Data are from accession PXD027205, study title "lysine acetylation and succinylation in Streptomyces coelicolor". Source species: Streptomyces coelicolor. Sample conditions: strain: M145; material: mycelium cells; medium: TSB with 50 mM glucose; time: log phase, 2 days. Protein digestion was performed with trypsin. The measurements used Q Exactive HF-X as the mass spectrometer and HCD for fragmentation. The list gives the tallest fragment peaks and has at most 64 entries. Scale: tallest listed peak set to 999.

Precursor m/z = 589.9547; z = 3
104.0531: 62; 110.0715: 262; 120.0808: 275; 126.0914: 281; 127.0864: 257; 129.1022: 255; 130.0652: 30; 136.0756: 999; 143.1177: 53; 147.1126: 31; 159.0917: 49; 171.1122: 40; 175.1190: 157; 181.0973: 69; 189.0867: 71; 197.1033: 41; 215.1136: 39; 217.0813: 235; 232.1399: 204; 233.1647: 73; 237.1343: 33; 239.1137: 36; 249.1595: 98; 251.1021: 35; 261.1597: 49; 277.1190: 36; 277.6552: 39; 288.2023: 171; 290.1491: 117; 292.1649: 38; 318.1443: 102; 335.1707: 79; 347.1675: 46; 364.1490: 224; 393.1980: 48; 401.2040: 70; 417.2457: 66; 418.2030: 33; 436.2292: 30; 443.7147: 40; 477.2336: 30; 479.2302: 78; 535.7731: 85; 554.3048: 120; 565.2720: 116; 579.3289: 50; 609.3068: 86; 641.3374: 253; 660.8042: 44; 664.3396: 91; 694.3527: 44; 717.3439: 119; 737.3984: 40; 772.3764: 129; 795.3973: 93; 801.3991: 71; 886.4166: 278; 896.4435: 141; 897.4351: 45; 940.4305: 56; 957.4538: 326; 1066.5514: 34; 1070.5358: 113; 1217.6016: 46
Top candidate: YK(+43.01)SEFLANMSHELR
Probability correct: 0.90
Modifications: carbamylation on K2 | Chemical formula: C77H118N22O24S | Theoretical neutral mass: 1766.8410 Da | Precursor mass error: +0.7 ppm | Explained intensity: 63% | Bond coverage: 11 of 13 | Measured neutral mass: 1766.842 Da | Order not fixed by the main ion series: Y1-K2, S3-E4
Marked peaks: 104.05 [imm. M], 110.07 [imm. H], 120.08 [imm. F], 136.08 [imm. Y], 175.12 [y1], 189.09 [internal SE-28], 217.08 [internal SE], 233.16 [internal FL-28], 261.16 [internal FL], 277.12 [internal EF], 277.66 [y4^2], 288.20 [y2], 318.14 [b2-17], 335.17 [b2], 364.15 [internal SEF], 417.25 [y3], 443.71 [y7^2], 477.23 [internal SEFL], 479.23 [y8^2], 535.77 [y9^2], 554.30 [y4], 609.31 [y10^2], 641.34 [y5], 717.34 [y12^2], 772.38 [y6], 886.42 [y7], 940.43 [y8-17], 957.45 [y8], 1070.54 [y9], 1217.60 [y10]